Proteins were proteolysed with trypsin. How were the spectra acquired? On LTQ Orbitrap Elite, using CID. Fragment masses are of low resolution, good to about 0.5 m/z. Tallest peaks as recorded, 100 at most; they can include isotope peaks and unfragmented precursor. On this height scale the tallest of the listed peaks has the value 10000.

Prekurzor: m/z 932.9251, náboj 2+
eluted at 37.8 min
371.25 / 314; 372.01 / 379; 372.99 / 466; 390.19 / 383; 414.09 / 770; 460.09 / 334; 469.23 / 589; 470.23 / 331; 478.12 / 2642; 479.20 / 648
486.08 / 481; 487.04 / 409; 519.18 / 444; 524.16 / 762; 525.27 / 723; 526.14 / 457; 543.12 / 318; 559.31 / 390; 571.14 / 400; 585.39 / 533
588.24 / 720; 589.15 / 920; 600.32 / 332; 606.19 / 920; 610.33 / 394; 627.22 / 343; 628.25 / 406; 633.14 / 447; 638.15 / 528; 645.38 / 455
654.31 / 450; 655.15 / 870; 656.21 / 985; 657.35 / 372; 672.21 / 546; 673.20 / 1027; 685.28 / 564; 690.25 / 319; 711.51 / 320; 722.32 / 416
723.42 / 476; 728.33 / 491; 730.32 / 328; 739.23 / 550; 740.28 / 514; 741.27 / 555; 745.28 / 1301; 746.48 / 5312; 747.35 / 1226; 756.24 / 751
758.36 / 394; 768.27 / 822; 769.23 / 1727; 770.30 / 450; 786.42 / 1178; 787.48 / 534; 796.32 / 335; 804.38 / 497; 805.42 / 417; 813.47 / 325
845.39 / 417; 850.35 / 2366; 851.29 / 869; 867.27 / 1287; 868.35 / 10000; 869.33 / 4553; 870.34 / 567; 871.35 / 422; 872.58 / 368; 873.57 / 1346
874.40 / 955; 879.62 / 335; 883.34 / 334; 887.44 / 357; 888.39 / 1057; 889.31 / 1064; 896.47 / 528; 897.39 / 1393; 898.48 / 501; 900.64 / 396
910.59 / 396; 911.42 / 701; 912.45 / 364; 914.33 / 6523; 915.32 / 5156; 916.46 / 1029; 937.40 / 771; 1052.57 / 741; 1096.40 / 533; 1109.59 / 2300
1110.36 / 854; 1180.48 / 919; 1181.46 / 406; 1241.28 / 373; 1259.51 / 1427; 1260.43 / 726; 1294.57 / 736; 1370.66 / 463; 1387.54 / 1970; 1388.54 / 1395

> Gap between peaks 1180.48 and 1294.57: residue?
Taking the difference yields 114.09, in agreement with asparagine (N), residue mass 114.04.

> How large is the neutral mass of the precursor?
That works out to 1863.836 Da: (m/z − 1.00728) × 2.

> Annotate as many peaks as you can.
{"478.12": "y4", "606.19": "y5 +Q", "769.23": "y6 +Y", "937.40": "y8 +PA", "1109.59": "y10 +GD", "1180.48": "y11 +A", "1294.57": "y12 +N", "571.14": "b5", "685.28": "b6 +N", "756.24": "b7 +A", "1096.40": "b11", "1259.51": "b12 +Y", "1387.54": "b13 +Q", "588.24": "y5-H2O", "589.15": "y5-NH3", "739.23": "b7-NH3", "796.32": "b8-NH3", "543.12": "a5", "728.33": "a7", "479.20": "y4 M+1", "770.30": "y6 M+1", "1181.46": "y11 M+1", "1260.43": "b12 M+1", "1388.54": "b13 M+1"}

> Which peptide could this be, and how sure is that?
VVDEQNAGDPAYQPM[+15.9949]SK, 99%

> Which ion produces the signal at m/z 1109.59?
m/z 1109.59 is labelled y10, which refers to the last 10 residues (GDPAYQPMSK), charge 1+.